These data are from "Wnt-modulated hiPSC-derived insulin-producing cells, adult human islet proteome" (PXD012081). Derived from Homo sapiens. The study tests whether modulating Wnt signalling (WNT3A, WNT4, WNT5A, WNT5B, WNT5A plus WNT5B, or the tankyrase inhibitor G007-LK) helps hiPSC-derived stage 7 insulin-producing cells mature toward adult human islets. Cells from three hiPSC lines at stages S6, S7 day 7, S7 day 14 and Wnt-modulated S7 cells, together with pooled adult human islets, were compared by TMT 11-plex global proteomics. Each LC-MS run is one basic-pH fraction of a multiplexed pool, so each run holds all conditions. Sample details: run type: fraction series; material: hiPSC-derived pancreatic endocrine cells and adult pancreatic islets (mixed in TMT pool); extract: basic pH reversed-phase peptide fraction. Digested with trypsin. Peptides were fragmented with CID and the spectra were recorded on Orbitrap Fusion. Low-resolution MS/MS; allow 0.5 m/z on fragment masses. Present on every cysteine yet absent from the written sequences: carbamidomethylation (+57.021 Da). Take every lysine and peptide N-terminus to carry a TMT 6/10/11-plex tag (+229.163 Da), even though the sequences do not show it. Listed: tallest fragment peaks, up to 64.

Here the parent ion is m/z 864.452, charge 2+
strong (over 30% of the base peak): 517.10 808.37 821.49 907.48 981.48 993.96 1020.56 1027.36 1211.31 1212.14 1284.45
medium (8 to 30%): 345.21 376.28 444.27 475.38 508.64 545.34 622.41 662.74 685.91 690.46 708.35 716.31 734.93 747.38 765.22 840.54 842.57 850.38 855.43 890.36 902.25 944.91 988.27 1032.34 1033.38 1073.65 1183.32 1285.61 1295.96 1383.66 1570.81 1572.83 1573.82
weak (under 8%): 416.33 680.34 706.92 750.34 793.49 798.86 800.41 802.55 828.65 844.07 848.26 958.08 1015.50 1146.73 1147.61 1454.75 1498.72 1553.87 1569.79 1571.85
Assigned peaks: 345.21 b1+ or y3+, 416.33 a2+, 444.27 b2+, 545.34 b3+, 680.34 a4+, 690.46 b4-H2O+, 708.35 b4+, 747.38 y7+, 793.49 a5+, 821.49 b5+, 855.43 precursor-H2O++, 890.36 y8-NH3+, 907.48 y8+, 981.48 b6+, 1020.56 y9+, 1284.45 y11+, 1285.61 y11+ iso1, 1383.66 y12+ or b10+, 1454.75 b11+, 1553.87 b12+
Interpretation: DVTYICPFTGAVR
How sure: 99%
Monoisotopic mass: 1726.8915 Da
Share of listed intensity explained: 31%
Backbone bonds with an ion: 7 of 12
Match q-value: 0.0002
Source protein: Phosphatidylinositol-3,5-bisphosphate 3-phosphatase MTMR2 (MTMR2, Q13614)
Residues: 90-102